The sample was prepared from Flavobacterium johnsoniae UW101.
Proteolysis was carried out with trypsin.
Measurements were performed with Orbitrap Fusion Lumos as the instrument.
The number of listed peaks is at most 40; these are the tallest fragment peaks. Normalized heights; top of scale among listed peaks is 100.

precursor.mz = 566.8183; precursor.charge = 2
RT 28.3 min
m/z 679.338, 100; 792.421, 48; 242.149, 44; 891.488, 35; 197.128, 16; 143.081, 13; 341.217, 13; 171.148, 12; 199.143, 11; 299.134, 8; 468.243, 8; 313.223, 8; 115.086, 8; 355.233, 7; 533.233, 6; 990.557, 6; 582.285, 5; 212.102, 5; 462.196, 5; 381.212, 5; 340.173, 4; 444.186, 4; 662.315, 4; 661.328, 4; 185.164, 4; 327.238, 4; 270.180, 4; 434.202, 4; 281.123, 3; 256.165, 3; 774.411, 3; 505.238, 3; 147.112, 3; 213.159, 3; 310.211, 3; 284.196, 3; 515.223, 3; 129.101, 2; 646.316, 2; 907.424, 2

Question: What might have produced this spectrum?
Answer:
* AAVVLPNSYAK (99%)

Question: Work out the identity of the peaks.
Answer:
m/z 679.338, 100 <y6+>; 792.421, 48 <y7+>; 242.149, 44 <b3+>; 891.488, 35 <y8+>; 197.128, 16 <?>; 143.081, 13 <b2+>; 341.217, 13 <b4+>; 171.148, 12 <internal-VV-CO>; 199.143, 11 <internal-VV>; 299.134, 8 <internal-PNS>; 468.243, 8 <y4+>; 313.223, 8 <a4+>; 115.086, 8 <a2+>; 355.233, 7 <?>; 533.233, 6 <internal-PNSYA>; 990.557, 6 <y9+>; 582.285, 5 <y5+>; 212.102, 5 <internal-PN>; 462.196, 5 <internal-PNSY>; 381.212, 5 <y3+>; 340.173, 4 <y6++>; 444.186, 4 <?>; 662.315, 4 <y6-NH3+>; 661.328, 4 <y6-H2O+>; 185.164, 4 <internal-VL-CO>; 327.238, 4 <?>; 270.180, 4 <internal-AVV>; 434.202, 4 <?>; 281.123, 3 <internal-PNS-H2O>; 256.165, 3 <?>; 774.411, 3 <y7-H2O+>; 505.238, 3 <?>; 147.112, 3 <y1+>; 213.159, 3 <internal-VL>; 310.211, 3 <internal-VLP>; 284.196, 3 <?>; 515.223, 3 <?>; 129.101, 2 <y1-H2O+>; 646.316, 2 <?>; 907.424, 2 <?>